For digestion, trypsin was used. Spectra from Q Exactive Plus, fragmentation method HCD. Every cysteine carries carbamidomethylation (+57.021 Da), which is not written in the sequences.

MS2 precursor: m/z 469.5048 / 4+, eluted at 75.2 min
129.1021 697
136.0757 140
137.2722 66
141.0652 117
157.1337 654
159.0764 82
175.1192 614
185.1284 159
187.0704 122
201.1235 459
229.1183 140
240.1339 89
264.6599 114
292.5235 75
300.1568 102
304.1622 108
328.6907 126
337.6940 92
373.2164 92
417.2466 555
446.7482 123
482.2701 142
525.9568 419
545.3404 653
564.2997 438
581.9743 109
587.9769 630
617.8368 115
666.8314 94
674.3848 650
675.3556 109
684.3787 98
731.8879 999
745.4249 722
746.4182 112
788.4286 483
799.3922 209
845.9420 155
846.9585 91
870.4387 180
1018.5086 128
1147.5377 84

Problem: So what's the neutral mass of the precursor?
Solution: That works out to 1873.990 Da: (m/z − 1.00728) × 4.

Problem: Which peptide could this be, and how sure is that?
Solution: IADLLDRDAFAEKLER
Estimated probability: 99%
Competing matches: none

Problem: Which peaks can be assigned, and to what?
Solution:
* 157.1337 = a2
* 159.0764 = int AD-CO
* 175.1192 = y1
* 185.1284 = b2
* 187.0704 = int AD
* 201.1235 = int DL-CO
* 229.1183 = int DL
* 264.6599 = y4-NH3^2
* 300.1568 = b3
* 304.1622 = y2
* 328.6907 = y5-H2O^2
* 337.6940 = y5^2
* 373.2164 = y6^2
* 417.2466 = y3
* 446.7482 = y7^2
* 482.2701 = y8^2
* 525.9568 = y13^3
* 545.3404 = y4
* 564.2997 = y14^3
* 587.9769 = y15^3
* 617.8368 = y10^2
* 666.8314 = y11-NH3^2
* 674.3848 = y5
* 675.3556 = y11^2
* 731.8879 = y12^2
* 745.4249 = y6
* 788.4286 = y13^2
* 845.9420 = y14^2

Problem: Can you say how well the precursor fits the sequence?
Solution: The calculated m/z equals 469.5047; accordingly, the error equals +0.2 ppm.

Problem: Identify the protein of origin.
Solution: Adenylosuccinate synthetase (purA, P29726, Bacillus subtilis), residues 147 to 162.

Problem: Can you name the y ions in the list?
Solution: y1, y2, y3, y4, y5, y6, y7, y8, y10, y11, y12, y13, y14 and y15.

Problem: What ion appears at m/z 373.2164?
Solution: For m/z 373.2164, the assignment is y6^2: the last 6 residues (AEKLER), charge 2+.